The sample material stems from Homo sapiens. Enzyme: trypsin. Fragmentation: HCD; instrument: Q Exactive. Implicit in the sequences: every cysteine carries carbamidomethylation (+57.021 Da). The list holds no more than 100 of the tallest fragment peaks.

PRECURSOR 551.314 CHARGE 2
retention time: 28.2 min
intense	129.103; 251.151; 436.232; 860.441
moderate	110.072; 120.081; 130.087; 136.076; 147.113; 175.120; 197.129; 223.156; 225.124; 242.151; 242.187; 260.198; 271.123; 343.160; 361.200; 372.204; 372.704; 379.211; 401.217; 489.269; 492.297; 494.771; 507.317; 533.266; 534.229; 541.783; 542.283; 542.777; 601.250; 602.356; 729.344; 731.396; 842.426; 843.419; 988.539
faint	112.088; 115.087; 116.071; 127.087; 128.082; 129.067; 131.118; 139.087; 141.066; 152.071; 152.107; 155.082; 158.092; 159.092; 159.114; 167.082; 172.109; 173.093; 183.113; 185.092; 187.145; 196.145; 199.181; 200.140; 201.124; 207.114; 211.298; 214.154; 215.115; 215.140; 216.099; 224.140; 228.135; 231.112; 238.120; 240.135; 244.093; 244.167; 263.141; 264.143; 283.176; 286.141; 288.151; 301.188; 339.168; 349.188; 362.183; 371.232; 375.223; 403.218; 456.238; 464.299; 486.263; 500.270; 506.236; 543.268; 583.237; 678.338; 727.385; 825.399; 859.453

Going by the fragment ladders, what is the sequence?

Precursor at m/z 551.314 and 2+, hence neutral mass 1100.613 Da.

We read the y series from the C-terminus, starting from water plus a proton (19.018):
y1 147.113: +128.095 = K
y2 260.198: +113.085 = L/I
y3 375.223: +115.025 = D
y4 489.269: +114.046 = N
y5 602.356: +113.087 = L/I
y6 731.396: +129.040 = E
y7 860.441: +129.045 = E
y8 988.539: +128.098 = K
Last y ion to MH+: 113.08 = L/I

Series: b; read from: N-terminus; start: a proton (1.007):
b2 242.187: +241.180 = possibly K + L/I
b3 371.232: +129.045 = E
b4 500.270: +129.038 = E
b? 842.426: +342.156 = a gap, left open
Step from the final b ion to the whole peptide (MH+ - H2O): 241.18 = possibly K + L/I

Calculated mass 1100.608 Da; matched peptide IKEEINDIK. The steps do not tell L from I, so the letters chosen there are not shown by the ladders.

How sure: high, 99%
Annotated peaks:
129.103: y1-H2O
130.087: y1-NH3
147.113: y1
242.187: b2
260.198: y2
343.160: IND internal
371.232: b3
375.223: y3
486.263: y8-NH3(2+)
489.269: y4
494.771: y8(2+)
500.270: b4
602.356: y5
731.396: y6
825.399: b7-NH3
842.426: b7
843.419: y7-NH3
860.441: y7
988.539: y8